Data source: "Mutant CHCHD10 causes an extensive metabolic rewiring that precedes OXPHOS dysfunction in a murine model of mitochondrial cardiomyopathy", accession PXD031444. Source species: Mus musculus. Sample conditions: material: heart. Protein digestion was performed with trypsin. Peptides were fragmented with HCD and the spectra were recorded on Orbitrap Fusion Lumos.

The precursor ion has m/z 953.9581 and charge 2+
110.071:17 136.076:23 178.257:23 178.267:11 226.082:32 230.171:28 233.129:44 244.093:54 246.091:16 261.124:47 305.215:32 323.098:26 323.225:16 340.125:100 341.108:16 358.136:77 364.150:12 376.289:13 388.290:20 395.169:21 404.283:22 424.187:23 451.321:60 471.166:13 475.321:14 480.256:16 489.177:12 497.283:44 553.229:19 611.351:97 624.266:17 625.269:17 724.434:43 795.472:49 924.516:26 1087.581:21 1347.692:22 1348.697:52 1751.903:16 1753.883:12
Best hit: ENNMAPYYEALC[+57.0215]K[+304.2071]
Conf.: very high
Modifications: carbamidomethylation on C12 and a TMTpro tag on K13; Formula: C77[13C]7H128N18[15N]2O26S2; Theoretical neutral mass: 1905.8926 Da; Precursor mass error: +4.8 ppm; Matched intensity: 70%; Bond coverage: 10 of 12; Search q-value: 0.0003; Protein: 26S proteasome non-ATPase regulatory subunit 6 (Psmd6, Q99JI4); Taxon: Mus musculus; Observed mass: 1905.902 Da; Residues whose order the peaks leave open: E1-N2, P6-Y7
Identified fragments: y1 451.321, y2 611.351, y3 724.434, y4 795.472, y5 924.516, y6 1087.581, y8 1347.692, b2 244.093, b3 358.136, b4 489.177, b2-H2O 226.082, b3-H2O 340.125, b3-NH3 341.108, b4-H2O 471.166, int(PY-CO) 233.129, int(NM) 246.091, int(PY) 261.124, int(YEA) 364.150, int(PYY) 424.187, int(PYYE) 553.229, int(PYYEA) 624.266, Imm-Y 136.076, whole tag 305.215